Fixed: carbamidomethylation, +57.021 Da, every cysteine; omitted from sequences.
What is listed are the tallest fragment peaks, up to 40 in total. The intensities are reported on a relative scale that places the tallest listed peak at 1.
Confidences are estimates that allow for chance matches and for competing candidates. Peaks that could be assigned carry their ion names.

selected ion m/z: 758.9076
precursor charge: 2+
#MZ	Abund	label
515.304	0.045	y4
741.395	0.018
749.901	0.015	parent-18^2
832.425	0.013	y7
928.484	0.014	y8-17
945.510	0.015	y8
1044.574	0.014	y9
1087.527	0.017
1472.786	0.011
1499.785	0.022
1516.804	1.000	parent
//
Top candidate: ANSSLVLTTDSRPR (0.90)
Modified residues: none | Molecular formula: C62H109N21O23 | Calculated monoisotopic mass: 1515.8005 Da | Precursor error: +0.1 ppm | Explained intensity: 94% | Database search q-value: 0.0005

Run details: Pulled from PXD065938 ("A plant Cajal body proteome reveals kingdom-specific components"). The analysed material came from Nicotiana benthamiana. Recorded for this sample: material: leaf nuclear fractions and isolated Cajal bodies; extract: fluorescence-activated sorted nuclei and particles, crosslink reversed; method: label-free, Orbitrap Exploris 480, top20 HCD; pooled peak list. The digest was prepared with trypsin. Charge deconvolution was applied to those fragments whose charge was readable.